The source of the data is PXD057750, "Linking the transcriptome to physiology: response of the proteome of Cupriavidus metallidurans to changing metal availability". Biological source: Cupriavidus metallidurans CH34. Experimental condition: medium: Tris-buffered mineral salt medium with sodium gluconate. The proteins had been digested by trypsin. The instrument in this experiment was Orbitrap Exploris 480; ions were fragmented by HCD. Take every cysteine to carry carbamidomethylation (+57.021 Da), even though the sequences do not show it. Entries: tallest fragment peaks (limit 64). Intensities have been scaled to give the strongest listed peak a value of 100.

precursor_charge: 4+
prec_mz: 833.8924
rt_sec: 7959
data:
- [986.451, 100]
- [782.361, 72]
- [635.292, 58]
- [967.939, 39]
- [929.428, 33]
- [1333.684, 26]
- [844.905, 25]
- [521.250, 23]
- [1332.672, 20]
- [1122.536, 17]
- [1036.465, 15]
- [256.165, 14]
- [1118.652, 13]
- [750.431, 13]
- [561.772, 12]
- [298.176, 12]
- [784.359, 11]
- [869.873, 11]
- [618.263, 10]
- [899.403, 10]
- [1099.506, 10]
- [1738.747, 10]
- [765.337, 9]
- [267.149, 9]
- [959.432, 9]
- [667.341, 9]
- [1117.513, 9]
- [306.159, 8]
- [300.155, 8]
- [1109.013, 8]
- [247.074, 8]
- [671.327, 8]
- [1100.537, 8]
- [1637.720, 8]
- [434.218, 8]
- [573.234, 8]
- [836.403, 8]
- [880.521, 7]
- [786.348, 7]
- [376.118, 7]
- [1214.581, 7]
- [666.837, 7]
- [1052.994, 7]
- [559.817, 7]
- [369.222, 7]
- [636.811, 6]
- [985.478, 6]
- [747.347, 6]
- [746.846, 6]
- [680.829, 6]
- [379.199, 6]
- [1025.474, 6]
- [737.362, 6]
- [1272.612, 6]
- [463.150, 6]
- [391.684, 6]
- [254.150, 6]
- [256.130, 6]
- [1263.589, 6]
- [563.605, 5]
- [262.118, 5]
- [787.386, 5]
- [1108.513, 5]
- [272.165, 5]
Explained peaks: 306.159 = y2; 434.218 = y3; 521.250 = y4; 635.292 = y5; 782.361 = y6; 391.684 = y6++; 929.428 = y7; 986.451 = y8; 300.155 = b3; 1117.513 = b20++; 618.263 = y5-NH3; 765.337 = y6-NH3; 379.199 = b4-H2O; 985.478 = b18-H2O++; 1108.513 = b20-H2O++; 247.074 = int DM; 262.118 = int FN; 298.176 = int PVT; 463.150 = int TDMD; 573.234 = int PVTCD; 1109.013 = b20-H2O++ iso1
Peptide call: EGLPVTCDVNIHHVSLTDMDIGFFNSQMR
Conf.: 0.90
Molecular formula: C143H222N40O46S3
Theoretical neutral mass: 3331.5424 Da
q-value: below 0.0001
Protein match: Dihydroorotase (DHOase) (pyrX, Q1LJR4)
Position in protein: 263-291
Protein's organism: Cupriavidus metallidurans
Observed mass: 3331.540 Da